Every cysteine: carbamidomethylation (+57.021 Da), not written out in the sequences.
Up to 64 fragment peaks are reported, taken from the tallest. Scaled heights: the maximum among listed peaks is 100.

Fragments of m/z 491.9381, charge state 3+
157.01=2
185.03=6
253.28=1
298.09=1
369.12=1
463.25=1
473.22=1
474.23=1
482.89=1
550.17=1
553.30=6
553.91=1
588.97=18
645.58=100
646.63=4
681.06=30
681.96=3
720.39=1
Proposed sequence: IALAMIEAAEKEGK
Chance of being right: 90%
Mods: none; Chemical formula: C64H112N16O21S; Matched intensity: 89%; Bond coverage: 4 of 13; Protein: Cysteine synthase (HNR31_003544, A0A7W0BZF2); Position in protein: 48-61; Neutral mass: 1472.792 Da
Annotation:
| m/z | ion |
|---|---|
| 157.01 | a_2 |
| 185.03 | b_2 |
| 553.30 | y_10++ |
| 588.97 | y_11++ |
| 645.58 | y_12++ |
| 681.06 | y_13++ |

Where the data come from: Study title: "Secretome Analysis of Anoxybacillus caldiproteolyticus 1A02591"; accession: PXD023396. Material from Thermaerobacillus caldiproteolyticus was analysed. Conditions of this sample: strain: 1A02591; material: culture supernatant (secretome); medium: casein medium (0.3% casein, 0.2% yeast extract, artificial seawater, pH 7.5); time: 12 h growth at 55°C; extract: TCA/acetone precipitated proteins, trypsin digest; genome: JAEILW000000000. Proteolytic enzyme: trypsin. Run on LTQ Orbitrap Elite, fragmented with CID. The fragment scans are low resolution (about ±0.5 m/z).